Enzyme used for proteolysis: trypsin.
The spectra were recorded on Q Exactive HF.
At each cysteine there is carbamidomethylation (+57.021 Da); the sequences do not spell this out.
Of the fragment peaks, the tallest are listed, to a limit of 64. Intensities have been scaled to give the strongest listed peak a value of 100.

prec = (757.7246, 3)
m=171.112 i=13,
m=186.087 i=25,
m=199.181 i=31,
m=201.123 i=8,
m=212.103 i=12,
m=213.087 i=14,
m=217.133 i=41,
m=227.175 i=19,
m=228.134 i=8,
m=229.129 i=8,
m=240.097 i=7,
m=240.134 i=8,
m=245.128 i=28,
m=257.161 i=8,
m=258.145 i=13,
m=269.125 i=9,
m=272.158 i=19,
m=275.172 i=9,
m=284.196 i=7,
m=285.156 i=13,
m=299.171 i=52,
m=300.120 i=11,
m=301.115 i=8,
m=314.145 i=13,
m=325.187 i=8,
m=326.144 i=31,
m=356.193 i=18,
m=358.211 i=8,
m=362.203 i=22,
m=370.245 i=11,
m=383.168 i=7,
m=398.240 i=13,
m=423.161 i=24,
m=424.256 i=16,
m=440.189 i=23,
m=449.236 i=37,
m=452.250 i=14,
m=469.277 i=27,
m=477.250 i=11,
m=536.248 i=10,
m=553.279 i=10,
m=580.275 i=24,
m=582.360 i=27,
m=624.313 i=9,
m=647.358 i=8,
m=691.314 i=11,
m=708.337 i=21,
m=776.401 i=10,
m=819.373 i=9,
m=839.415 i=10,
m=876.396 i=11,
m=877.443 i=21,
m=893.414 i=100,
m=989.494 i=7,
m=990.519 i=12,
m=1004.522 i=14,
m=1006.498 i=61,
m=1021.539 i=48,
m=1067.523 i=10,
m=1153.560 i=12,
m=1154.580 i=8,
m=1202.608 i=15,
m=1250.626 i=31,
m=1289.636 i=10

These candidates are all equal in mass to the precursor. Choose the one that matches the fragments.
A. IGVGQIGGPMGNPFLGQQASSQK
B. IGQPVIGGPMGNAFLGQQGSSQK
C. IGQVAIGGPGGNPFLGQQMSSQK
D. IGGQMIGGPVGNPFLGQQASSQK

It's C: IGQVAIGGPGGNPFLGQQMSSQK.

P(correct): 99%
Peak identities: 171.112 = b2, 186.087 = internal GQ, 212.103 = internal NP, 217.133 = internal PF-CO, 228.134 = internal QV, 245.128 = internal PF, 257.161 = y2-H2O, 258.145 = y2-NH3, 269.125 = internal GNP, 275.172 = y2, 284.196 = internal VAI, 285.156 = internal GQV, 299.171 = b3, 314.145 = internal GQQ, 325.187 = internal IGGP, 326.144 = internal PGGN, 356.193 = internal GQVA, 358.211 = internal PFL, 362.203 = y3, 370.245 = a4, 398.240 = b4, 449.236 = y4, 452.250 = b5-NH3, 469.277 = b5, 580.275 = y5, 582.360 = b6, 691.314 = y6-NH3, 708.337 = y6, 819.373 = y7-NH3, 893.414 = y8, 1004.522 = b12-NH3, 1006.498 = y9, 1021.539 = b12, 1153.560 = y10, 1250.626 = y11